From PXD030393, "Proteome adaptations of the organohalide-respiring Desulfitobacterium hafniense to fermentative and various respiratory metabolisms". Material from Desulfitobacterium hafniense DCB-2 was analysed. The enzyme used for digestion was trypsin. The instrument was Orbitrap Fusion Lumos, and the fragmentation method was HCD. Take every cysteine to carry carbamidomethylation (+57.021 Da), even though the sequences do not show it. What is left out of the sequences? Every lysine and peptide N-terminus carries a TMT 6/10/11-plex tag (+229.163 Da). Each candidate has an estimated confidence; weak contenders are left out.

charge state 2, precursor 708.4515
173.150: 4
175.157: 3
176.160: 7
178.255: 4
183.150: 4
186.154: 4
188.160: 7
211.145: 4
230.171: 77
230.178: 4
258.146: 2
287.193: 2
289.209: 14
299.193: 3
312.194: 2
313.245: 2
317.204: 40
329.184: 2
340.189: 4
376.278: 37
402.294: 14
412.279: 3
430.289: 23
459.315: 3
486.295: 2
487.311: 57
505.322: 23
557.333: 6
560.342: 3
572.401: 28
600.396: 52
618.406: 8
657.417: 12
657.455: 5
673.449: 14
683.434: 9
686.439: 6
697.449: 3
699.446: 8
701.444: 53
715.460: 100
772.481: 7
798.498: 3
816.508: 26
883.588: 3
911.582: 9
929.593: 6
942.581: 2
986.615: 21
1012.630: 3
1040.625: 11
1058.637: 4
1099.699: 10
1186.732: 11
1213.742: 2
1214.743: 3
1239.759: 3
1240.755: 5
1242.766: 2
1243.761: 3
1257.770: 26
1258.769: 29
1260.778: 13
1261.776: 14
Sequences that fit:
* SLGLTPLEK, almost certain, 99%
Modified residues: only the fixed ones
Share of listed intensity explained: 77%
Bonds covered: 8 of 8
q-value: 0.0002
From protein: 3'-5' exonuclease DinG (dinG, B8FZZ1)
Taxon: Desulfitobacterium hafniense
Order taken from the database: none
Marked peaks: {"y1": 376.278, "y2": 505.322, "y3": 618.406, "y4": 715.460, "y5": 816.508, "y6": 929.593, "y7": 986.615, "y8": 1099.699, "b1": 317.204, "b2": 430.289, "b3": 487.311, "b4": 600.396, "b5": 701.444, "b6": 798.498, "b7": 911.582, "b8": 1040.625, "y4-H2O": 697.449, "b2-H2O": 412.279, "b5-H2O": 683.434, "a1": 289.209, "a2": 402.294, "a3": 459.315, "a4": 572.401, "a5": 673.449, "a7": 883.588, "a8": 1012.630, "precursor-H2O²⁺": 699.446, "int(PL-CO)": 183.150, "int(PL)": 211.145, "int(LTP)": 312.194, "int(PLE)": 340.189, "whole tag": 230.171}